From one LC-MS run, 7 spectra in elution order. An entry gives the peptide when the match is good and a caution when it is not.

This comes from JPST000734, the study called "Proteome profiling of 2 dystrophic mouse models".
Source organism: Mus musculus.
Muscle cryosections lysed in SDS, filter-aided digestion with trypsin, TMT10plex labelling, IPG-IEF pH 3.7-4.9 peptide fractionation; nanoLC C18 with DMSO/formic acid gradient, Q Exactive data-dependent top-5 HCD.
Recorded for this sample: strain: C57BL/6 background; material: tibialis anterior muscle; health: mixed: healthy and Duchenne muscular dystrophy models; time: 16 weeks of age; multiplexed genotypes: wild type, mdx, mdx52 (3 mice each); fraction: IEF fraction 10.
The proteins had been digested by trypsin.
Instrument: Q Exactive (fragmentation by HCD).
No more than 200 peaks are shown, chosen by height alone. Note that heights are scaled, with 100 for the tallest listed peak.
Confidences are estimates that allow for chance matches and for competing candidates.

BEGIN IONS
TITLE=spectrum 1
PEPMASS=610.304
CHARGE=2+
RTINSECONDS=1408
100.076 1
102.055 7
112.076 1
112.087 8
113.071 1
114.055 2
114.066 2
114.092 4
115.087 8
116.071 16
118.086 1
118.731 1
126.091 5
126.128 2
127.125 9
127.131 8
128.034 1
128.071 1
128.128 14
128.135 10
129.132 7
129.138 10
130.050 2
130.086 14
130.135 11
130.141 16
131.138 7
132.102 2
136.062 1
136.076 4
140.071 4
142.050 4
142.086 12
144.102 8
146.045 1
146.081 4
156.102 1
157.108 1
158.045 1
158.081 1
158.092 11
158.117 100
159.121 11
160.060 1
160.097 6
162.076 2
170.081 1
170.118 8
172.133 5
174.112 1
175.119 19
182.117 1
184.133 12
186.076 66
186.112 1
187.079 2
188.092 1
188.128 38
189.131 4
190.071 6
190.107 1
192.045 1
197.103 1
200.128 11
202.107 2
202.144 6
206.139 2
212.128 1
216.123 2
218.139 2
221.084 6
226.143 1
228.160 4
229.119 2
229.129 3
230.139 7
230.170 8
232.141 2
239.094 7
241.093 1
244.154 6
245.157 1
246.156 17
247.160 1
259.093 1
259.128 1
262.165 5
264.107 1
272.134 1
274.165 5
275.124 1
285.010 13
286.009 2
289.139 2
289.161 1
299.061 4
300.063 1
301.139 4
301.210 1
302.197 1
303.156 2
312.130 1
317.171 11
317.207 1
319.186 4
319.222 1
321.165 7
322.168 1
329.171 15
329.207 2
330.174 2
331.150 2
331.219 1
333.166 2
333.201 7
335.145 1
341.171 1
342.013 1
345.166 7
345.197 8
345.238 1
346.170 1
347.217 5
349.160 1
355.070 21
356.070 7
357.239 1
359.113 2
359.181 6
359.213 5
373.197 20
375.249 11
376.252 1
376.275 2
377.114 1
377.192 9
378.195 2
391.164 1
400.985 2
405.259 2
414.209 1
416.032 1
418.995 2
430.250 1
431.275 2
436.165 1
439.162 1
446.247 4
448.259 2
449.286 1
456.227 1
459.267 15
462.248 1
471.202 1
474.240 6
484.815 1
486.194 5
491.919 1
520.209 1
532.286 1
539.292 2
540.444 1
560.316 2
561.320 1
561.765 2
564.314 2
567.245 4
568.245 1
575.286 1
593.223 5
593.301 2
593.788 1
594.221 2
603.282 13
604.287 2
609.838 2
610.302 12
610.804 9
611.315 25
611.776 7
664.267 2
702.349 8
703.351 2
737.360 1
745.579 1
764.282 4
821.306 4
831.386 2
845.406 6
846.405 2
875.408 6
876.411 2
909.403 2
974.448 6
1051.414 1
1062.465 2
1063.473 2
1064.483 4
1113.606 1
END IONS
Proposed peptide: [TMT6plex]-DEEVE[Methyl]EAR [speculative]; else [TMT6plex]-DEEVEE[Methyl]AR [speculative]
Neutral mass: 1218.593 Da
Peak identities, assuming the first:
y1	175.119
y2	246.156
y7	875.408
b1	345.197
b2	474.240
b3	603.282
b4	702.349
b5	845.406
b6	974.448
y1-H2O	157.108
y1-NH3	158.092
y2-NH3	229.129
b2-H2O	456.227
a2	446.247
a3	575.286
precursor++	610.302
imm. E	102.055
imm. R-NH3	112.087
cleaved tag	230.170
reporter	126.128
reporter	127.125
reporter	127.131
reporter	128.128
reporter	128.135
reporter	129.132
reporter	129.138
reporter	130.135
reporter	130.141
reporter	131.138
y2 isotope	247.160
b3 isotope	604.287
precursor++ isotope	610.804
b4 isotope	703.351
b5 isotope	846.405
y7 isotope	876.411

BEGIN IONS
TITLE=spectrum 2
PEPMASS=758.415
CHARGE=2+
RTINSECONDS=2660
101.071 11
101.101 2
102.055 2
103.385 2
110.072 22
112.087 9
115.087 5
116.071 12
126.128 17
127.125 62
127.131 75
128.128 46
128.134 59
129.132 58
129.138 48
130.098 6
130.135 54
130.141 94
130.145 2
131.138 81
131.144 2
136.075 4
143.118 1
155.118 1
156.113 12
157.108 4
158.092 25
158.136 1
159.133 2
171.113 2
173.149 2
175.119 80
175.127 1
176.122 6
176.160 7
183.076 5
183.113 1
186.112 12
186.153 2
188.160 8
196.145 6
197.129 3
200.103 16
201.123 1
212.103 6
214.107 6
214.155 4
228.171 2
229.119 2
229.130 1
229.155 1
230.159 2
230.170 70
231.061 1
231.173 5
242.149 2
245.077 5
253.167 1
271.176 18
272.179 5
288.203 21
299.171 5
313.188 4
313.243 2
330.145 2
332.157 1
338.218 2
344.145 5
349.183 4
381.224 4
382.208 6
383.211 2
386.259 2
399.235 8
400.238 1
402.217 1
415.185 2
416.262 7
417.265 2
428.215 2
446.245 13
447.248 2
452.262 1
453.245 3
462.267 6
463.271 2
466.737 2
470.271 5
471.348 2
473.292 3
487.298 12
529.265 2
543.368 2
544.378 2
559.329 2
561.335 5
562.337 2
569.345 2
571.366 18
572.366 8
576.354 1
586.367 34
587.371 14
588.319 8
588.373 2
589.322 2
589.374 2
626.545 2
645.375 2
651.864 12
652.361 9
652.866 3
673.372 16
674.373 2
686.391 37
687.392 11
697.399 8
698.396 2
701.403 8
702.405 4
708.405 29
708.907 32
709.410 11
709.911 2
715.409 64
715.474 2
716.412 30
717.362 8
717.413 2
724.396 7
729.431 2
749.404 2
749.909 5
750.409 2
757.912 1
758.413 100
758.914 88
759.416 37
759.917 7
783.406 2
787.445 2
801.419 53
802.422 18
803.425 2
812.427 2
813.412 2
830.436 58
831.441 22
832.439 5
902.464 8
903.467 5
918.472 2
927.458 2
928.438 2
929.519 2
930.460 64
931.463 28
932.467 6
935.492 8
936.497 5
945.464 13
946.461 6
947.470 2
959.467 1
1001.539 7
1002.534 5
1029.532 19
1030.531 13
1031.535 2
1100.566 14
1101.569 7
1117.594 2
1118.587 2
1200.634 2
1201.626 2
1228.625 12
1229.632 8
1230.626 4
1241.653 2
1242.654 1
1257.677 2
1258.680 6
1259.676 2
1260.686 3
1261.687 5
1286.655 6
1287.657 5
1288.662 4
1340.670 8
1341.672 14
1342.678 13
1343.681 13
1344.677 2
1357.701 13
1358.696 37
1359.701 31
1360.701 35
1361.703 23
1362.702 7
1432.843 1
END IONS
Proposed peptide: [TMT6plex]-LK[Succinyl]DDEVAQLR [good]
Modifications: a TMT 6/10/11-plex tag on the N-terminus and succinylation on K2; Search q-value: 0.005; Neutral mass: 1514.815 Da
Peak identities:
y1	175.119
y2	288.203
y3	416.262
y4	487.298
y5	586.367
y6	715.409
y7	830.436
y8	945.464
b2	571.366
b3	686.391
b4	801.419
b5	930.460
b6	1029.532
b7	1100.566
b8	1228.625
y1-H2O	157.108
y1-NH3	158.092
y2-NH3	271.176
y3-NH3	399.235
y4-NH3	470.271
y5-NH3	569.345
y6-H2O	697.399
y7-H2O	812.427
y7-NH3	813.412
y8-H2O	927.458
y8-NH3	928.438
b4-H2O	783.406
a2	543.368
a5	902.464
a6	1001.539
a8	1200.634
precursor-H2O++	749.404
precursor++	758.413
int. VA-CO	143.118
int. VA	171.113
int. AQ	200.103
int. EV-CO	201.123
int. QL-CO	214.155
int. EV	229.119
int. DD	231.061
int. QL	242.149
int. DE	245.077
int. VAQ	299.171
int. AQL	313.188
int. K[Succinyl]D	344.145
int. DEVA	415.185
int. EVAQ	428.215
imm. Q	101.071
imm. E	102.055
imm. R-NH3	112.087
cleaved tag	230.170
reporter	126.128
reporter	127.125
reporter	127.131
reporter	128.128
reporter	128.134
reporter	129.132
reporter	129.138
reporter	130.135
reporter	130.141
reporter	130.145
reporter	131.138
reporter	131.144
y1 isotope	176.122
cleaved tag isotope	231.173
y2-NH3 isotope	272.179
y3-NH3 isotope	400.238
y3 isotope	417.265
b2 isotope	572.366
y5 isotope	587.371
y5 2nd isotope	588.373
b3 isotope	687.392
y6-H2O isotope	698.396
y6 isotope	716.412
y6 2nd isotope	717.413
precursor++ isotope	758.914
precursor++ 2nd isotope	759.416
precursor++ 3rd isotope	759.917
b4 isotope	802.422
b4 2nd isotope	803.425
y7 isotope	831.441
y7 2nd isotope	832.439
a5 isotope	903.467
b5 isotope	931.463
b5 2nd isotope	932.467
y8 isotope	946.461
y8 2nd isotope	947.470
a6 isotope	1002.534
b6 isotope	1030.531
b6 2nd isotope	1031.535
b7 isotope	1101.569
b8 isotope	1229.632
b8 2nd isotope	1230.626

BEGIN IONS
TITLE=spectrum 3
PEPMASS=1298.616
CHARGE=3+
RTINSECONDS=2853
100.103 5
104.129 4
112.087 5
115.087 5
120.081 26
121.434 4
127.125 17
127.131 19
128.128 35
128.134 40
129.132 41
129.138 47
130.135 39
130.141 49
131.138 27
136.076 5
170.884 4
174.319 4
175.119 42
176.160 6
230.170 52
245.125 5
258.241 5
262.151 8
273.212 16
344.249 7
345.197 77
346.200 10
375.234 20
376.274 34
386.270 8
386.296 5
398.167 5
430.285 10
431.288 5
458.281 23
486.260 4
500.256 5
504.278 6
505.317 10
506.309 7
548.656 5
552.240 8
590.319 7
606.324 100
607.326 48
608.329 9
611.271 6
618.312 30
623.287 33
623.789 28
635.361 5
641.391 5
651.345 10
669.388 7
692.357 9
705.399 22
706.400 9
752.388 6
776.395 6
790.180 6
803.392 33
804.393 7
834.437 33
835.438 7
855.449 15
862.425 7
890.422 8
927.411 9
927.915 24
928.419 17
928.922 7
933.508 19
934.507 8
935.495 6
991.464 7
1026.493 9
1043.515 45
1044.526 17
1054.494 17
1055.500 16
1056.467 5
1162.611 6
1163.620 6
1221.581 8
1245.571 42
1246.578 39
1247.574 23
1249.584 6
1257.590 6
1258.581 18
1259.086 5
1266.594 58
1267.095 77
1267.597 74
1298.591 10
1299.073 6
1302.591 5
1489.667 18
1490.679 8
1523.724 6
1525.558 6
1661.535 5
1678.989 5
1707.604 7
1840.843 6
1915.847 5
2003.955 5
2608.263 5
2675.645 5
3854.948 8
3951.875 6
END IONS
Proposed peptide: [TMT6plex]-RGPEGEGSMDGPGPQ[Deamidated]GDAPSFLSDSATQVEAEEK[TMT6plex] with an M+2 precursor [tentative]; else [TMT6plex]-RGPEGEGSMDGPGPQGDAPSFLSDSATQ[Deamidated]VEAEEK[TMT6plex] with an M+2 precursor [speculative]; else [TMT6plex]-RGPEGEGSMDGPGPQGDAPSFLSDSATQVEAEEK[TMT6plex] with an M+3 precursor [speculative]
Neutral mass: 3892.826 Da (M+2 peak)
Peak identities, assuming the first:
y1	376.274
y2	505.317
y4	705.399
y5	834.437
y6	933.508
y8	1162.611
b1	386.270
b4	669.388
b6	855.449
b8++	500.256
b10	1245.571
b10++	623.287
b11	1302.591
b17++	927.915
a4	641.391
imm. R-NH3	112.087
imm. F	120.081
cleaved tag	230.170
reporter	127.125
reporter	127.131
reporter	128.128
reporter	128.134
reporter	129.132
reporter	129.138
reporter	130.135
reporter	130.141
reporter	131.138
b10++ isotope	623.789
y4 isotope	706.400
y5 isotope	835.438
b17++ isotope	928.419
b17++ 2nd isotope	928.922
y6 isotope	934.507
y8 isotope	1163.620
b10 isotope	1246.578
b10 2nd isotope	1247.574

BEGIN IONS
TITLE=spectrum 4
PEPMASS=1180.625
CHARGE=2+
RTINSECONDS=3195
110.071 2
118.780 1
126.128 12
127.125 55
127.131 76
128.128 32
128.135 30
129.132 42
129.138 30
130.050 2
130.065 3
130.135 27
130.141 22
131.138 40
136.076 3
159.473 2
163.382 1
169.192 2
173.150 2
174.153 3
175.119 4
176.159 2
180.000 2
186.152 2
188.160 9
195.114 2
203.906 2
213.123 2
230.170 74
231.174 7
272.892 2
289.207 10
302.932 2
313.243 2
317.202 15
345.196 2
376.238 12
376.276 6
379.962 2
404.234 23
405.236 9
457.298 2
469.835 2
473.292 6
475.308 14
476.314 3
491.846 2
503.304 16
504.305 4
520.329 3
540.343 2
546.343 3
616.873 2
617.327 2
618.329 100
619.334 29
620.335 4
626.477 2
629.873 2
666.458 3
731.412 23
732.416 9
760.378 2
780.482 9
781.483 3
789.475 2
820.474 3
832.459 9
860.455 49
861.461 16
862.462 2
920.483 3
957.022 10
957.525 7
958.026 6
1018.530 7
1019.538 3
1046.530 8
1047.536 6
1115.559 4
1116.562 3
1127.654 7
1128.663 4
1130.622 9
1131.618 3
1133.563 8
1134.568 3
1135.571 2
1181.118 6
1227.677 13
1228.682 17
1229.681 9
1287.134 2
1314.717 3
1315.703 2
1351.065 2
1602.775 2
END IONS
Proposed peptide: [TMT6plex]-SSVDLEWSPPLK[Succinyl]DGGSK[TMT6plex] [good]
Modifications: a TMT 6/10/11-plex tag on the N-terminus, succinylation on K12 and a TMT 6/10/11-plex tag on K17; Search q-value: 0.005; Neutral mass: 2359.235 Da
Peak identities:
y1	376.276
y3	520.329
y6	920.483
y8	1130.622
y9	1227.677
y10	1314.717
b1	317.202
b2	404.234
b3	503.304
b4	618.329
b5	731.412
b6	860.455
b7	1046.530
b8	1133.563
b8-H2O	1115.559
a1	289.207
a2	376.238
a3	475.308
a6	832.459
int. PP	195.114
cleaved tag	230.170
reporter	126.128
reporter	127.125
reporter	127.131
reporter	128.128
reporter	128.135
reporter	129.132
reporter	129.138
reporter	130.135
reporter	130.141
reporter	131.138
cleaved tag isotope	231.174
b2 isotope	405.236
a3 isotope	476.314
b3 isotope	504.305
b4 isotope	619.334
b4 2nd isotope	620.335
b5 isotope	732.416
b6 isotope	861.461
b6 2nd isotope	862.462
b7 isotope	1047.536
b8-H2O isotope	1116.562
y8 isotope	1131.618
b8 isotope	1134.568
b8 2nd isotope	1135.571
y9 isotope	1228.682
y9 2nd isotope	1229.681

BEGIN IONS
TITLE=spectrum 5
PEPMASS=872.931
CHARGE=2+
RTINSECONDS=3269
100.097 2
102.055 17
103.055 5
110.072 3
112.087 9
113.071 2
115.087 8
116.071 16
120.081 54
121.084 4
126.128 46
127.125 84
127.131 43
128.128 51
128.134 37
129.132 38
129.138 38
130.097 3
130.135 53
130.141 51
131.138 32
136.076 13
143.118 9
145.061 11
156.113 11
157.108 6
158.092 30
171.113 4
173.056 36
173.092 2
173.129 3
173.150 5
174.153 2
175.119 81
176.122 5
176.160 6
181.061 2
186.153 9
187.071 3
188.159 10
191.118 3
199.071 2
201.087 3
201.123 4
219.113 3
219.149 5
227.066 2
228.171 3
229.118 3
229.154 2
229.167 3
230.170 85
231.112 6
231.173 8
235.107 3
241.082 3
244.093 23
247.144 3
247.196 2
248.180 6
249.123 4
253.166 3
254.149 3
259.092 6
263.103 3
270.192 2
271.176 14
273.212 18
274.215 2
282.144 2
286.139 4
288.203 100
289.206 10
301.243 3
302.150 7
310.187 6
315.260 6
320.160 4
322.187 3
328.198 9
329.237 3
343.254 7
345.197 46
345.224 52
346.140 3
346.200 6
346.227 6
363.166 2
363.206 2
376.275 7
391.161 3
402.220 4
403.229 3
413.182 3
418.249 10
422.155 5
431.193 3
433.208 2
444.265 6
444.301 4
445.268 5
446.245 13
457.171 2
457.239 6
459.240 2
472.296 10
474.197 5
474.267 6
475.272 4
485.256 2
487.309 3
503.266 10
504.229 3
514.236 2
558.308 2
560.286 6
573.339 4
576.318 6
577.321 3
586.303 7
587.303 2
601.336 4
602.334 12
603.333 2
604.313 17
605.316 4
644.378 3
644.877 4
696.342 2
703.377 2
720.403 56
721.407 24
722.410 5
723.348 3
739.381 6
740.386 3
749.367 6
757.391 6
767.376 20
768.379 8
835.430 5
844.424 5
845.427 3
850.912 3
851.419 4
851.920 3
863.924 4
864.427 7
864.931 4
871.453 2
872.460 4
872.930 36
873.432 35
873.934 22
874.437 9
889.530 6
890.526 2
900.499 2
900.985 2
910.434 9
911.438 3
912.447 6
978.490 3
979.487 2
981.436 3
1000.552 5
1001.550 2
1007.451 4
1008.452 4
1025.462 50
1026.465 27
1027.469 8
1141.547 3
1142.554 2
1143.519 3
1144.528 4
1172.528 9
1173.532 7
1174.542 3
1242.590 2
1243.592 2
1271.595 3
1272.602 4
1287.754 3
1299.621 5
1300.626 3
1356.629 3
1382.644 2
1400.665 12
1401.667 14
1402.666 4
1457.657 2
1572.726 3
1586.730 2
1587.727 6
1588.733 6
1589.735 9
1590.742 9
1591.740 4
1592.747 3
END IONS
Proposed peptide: [TMT6plex]-DTGTYE[Methyl]DFVEGLR [good]
Modifications: a TMT 6/10/11-plex tag on the N-terminus and methylation on E6; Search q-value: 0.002; Neutral mass: 1743.847 Da
Peak identities:
y1	175.119
y2	288.203
y3	345.224
y4	474.267
y5	573.339
y6	720.403
y7	835.430
y8	978.490
y9	1141.547
y10	1242.590
y11	1299.621
b1	345.197
b2	446.245
b3	503.266
b4	604.313
b5	767.376
b6	910.434
b7	1025.462
b8	1172.528
b9	1271.595
b11	1457.657
y1-H2O	157.108
y1-NH3	158.092
y2-H2O	270.192
y2-NH3	271.176
y3-NH3	328.198
y4-NH3	457.239
y6-NH3	703.377
b3-H2O	485.256
b4-H2O	586.303
b5-H2O	749.367
b7-H2O	1007.451
a2	418.249
a4	576.318
a5	739.381
a8	1144.528
precursor-H2O++	863.924
precursor++	872.930
int. GL-CO	143.118
int. GL	171.113
int. EG	187.071
int. VE-CO	201.123
int. FV-CO	219.149
int. VE	229.118
int. DF-CO	235.107
int. E[Methyl]D-H2O	241.082
int. FV	247.144
int. E[Methyl]D	259.092
int. DF	263.103
int. VEG	286.139
int. YE[Methyl]D	422.155
int. FVEG	433.208
imm. E	102.055
imm. R-NH3	112.087
imm. F	120.081
imm. Y	136.076
cleaved tag	230.170
reporter	126.128
reporter	127.125
reporter	127.131
reporter	128.128
reporter	128.134
reporter	129.132
reporter	129.138
reporter	130.135
reporter	130.141
reporter	131.138
imm. F isotope	121.084
y1 isotope	176.122
cleaved tag isotope	231.173
y2 isotope	289.206
b1 isotope	346.200
y3 isotope	346.227
y4 isotope	475.272
a4 isotope	577.321
b4-H2O isotope	587.303
b4 isotope	605.316
y6 isotope	721.407
y6 2nd isotope	722.410
a5 isotope	740.386
b5 isotope	768.379
precursor-H2O++ isotope	864.427
precursor-H2O++ 2nd isotope	864.931
precursor++ isotope	873.432
precursor++ 2nd isotope	873.934
precursor++ 3rd isotope	874.437
b6 isotope	911.438
y8 isotope	979.487
b7-H2O isotope	1008.452
b7 isotope	1026.465
b7 2nd isotope	1027.469
y9 isotope	1142.554
b8 isotope	1173.532
b8 2nd isotope	1174.542
y10 isotope	1243.592
b9 isotope	1272.602
y11 isotope	1300.626

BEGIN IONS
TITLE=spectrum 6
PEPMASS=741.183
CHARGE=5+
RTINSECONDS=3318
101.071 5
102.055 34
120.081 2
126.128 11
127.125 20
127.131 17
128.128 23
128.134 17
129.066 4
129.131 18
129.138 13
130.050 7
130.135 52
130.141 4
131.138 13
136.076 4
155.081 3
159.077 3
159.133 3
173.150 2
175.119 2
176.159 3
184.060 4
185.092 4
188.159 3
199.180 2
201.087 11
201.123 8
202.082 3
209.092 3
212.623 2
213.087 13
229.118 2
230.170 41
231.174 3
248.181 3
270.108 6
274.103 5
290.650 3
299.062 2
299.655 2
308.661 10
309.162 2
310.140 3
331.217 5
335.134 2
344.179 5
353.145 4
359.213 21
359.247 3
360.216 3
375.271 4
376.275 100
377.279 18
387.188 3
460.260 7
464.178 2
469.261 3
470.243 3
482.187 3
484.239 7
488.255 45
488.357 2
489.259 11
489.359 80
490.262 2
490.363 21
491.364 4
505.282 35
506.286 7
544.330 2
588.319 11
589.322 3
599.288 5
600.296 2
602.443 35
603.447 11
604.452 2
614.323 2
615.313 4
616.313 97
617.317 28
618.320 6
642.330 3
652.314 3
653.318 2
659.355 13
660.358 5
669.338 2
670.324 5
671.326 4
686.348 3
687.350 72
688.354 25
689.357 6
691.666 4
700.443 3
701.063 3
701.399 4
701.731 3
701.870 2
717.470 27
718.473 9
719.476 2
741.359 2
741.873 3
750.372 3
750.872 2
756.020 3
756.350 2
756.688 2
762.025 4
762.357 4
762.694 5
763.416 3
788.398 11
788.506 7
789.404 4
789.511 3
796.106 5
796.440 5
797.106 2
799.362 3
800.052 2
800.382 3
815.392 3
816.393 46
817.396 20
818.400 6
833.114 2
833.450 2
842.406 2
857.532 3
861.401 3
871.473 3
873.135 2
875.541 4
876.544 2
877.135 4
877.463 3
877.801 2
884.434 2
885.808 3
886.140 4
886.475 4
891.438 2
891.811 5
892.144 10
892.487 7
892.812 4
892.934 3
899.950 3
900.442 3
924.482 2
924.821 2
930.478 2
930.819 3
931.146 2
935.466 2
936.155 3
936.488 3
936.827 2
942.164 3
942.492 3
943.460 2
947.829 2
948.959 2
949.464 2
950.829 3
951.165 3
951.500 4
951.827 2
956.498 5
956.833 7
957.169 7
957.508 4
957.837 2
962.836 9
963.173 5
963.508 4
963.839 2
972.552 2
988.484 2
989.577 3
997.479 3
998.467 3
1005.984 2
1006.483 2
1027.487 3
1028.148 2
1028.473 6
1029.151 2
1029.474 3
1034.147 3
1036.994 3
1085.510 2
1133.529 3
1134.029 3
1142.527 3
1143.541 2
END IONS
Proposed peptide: [TMT6plex]-EEQAEPDGTEVADK[TMT6plex]AGYLM[Oxidation]GLNSAEMLK[TMT6plex] with an M+2 precursor [tentative]; else [TMT6plex]-EEQAEPDGTEVADK[TMT6plex]AGYLMGLNSAEM[Oxidation]LK[TMT6plex] with an M+2 precursor [speculative]
Neutral mass: 3700.879 Da (M+2 peak)
Peak identities, assuming the first:
y1	376.275
y2	489.359
b1	359.213
b2	488.255
b3	616.313
b4	687.350
b5	816.393
b7	1028.473
y1-NH3	359.247
b2-H2O	470.243
b3-NH3	599.288
b4-H2O	669.338
b4-NH3	670.324
b5-NH3	799.362
a1	331.217
a2	460.260
a3	588.319
a4	659.355
a5	788.398
int. AG	129.066
int. GT	159.077
int. PD-CO	185.092
int. AE	201.087
int. EV-CO	201.123
int. NS	202.082
int. PD	213.087
int. EV	229.118
int. PDG	270.108
int. DGT	274.103
int. GTEV	387.188
int. ADK[TMT6plex]	544.330
imm. Q	101.071
imm. E	102.055
imm. Y	136.076
cleaved tag	230.170
reporter	126.128
reporter	127.125
reporter	127.131
reporter	128.128
reporter	128.134
reporter	129.131
reporter	129.138
reporter	130.135
reporter	130.141
reporter	131.138
cleaved tag isotope	231.174
b1 isotope	360.216
y1 isotope	377.279
b2 isotope	489.259
b2 2nd isotope	490.262
y2 isotope	490.363
y2 2nd isotope	491.364
a3 isotope	589.322
b3-NH3 isotope	600.296
b3 isotope	617.317
b3 2nd isotope	618.320
a4 isotope	660.358
b4-NH3 isotope	671.326
b4 isotope	688.354
b4 2nd isotope	689.357
a5 isotope	789.404
b5 isotope	817.396
b5 2nd isotope	818.400
b7 isotope	1029.474

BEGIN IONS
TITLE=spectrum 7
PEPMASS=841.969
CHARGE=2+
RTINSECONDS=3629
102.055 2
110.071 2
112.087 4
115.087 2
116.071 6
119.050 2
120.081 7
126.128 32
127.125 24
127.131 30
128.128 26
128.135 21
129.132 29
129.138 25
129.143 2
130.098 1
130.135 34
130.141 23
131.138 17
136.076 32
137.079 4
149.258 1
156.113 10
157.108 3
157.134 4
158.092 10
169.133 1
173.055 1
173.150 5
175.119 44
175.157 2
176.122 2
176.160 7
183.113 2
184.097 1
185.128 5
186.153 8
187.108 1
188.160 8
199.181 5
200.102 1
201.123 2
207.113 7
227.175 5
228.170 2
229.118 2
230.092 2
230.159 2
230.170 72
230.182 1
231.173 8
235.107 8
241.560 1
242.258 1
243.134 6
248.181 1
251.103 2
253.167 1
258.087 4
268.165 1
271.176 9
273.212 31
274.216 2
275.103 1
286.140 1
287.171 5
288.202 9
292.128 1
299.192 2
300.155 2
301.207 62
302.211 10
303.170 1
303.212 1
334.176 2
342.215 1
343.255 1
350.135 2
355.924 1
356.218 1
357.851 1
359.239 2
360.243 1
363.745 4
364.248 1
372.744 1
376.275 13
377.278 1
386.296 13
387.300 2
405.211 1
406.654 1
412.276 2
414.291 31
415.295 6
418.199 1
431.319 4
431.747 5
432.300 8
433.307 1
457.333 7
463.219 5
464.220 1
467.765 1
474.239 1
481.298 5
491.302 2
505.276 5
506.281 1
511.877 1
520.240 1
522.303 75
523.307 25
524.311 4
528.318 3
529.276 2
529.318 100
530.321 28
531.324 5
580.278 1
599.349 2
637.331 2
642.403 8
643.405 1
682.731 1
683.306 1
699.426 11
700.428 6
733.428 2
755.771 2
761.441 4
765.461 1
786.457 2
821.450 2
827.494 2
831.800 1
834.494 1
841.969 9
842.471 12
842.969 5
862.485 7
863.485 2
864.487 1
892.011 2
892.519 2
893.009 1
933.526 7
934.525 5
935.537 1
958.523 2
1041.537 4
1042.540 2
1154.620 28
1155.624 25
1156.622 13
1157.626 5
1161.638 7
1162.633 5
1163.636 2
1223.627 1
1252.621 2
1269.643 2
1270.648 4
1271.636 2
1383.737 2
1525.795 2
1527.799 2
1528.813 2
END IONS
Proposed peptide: [TMT6plex]-ALN[Deamidated]LGYALDYALR [firm]
Modifications: a TMT 6/10/11-plex tag on the N-terminus and deamidation on N3; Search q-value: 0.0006; Neutral mass: 1681.923 Da
Peak identities:
y1	175.119
y2	288.202
y3	359.239
y4	522.303
y5	637.331
y7	821.450
y9	1041.537
y10	1154.620
y11	1269.643
b1	301.207
b2	414.291
b3	529.318
b4	642.403
b5	699.426
b6	862.485
b7	933.526
b9	1161.638
y1-H2O	157.108
y1-NH3	158.092
y2-NH3	271.176
y3-NH3	342.215
y4-NH3	505.276
y11-NH3	1252.621
a1	273.212
a2	386.296
a6	834.494
precursor++	841.969
int. AL-CO	157.134
int. AL	185.128
int. LN[Deamidated]-CO	201.123
int. YA-CO	207.113
int. LN[Deamidated]	229.118
int. YA	235.107
int. N[Deamidated]LG	286.140
int. GYA	292.128
int. ALD	300.155
int. LGY	334.176
int. DYA	350.135
int. LGYA	405.211
int. YALD	463.219
imm. R-NH3	112.087
imm. Y	136.076
cleaved tag	230.170
reporter	126.128
reporter	127.125
reporter	127.131
reporter	128.128
reporter	128.135
reporter	129.132
reporter	129.138
reporter	129.143
reporter	130.135
reporter	130.141
reporter	131.138
imm. Y isotope	137.079
y1 isotope	176.122
cleaved tag isotope	231.173
a1 isotope	274.216
b1 isotope	302.211
b1 2nd isotope	303.212
y3 isotope	360.243
a2 isotope	387.300
b2 isotope	415.295
int. YALD isotope	464.220
y4-NH3 isotope	506.281
y4 isotope	523.307
y4 2nd isotope	524.311
b3 isotope	530.321
b3 2nd isotope	531.324
b4 isotope	643.405
b5 isotope	700.428
precursor++ isotope	842.471
precursor++ 2nd isotope	842.969
b6 isotope	863.485
b6 2nd isotope	864.487
b7 isotope	934.525
b7 2nd isotope	935.537
y9 isotope	1042.540
y10 isotope	1155.624
y10 2nd isotope	1156.622
y10 3rd isotope	1157.626
b9 isotope	1162.633
b9 2nd isotope	1163.636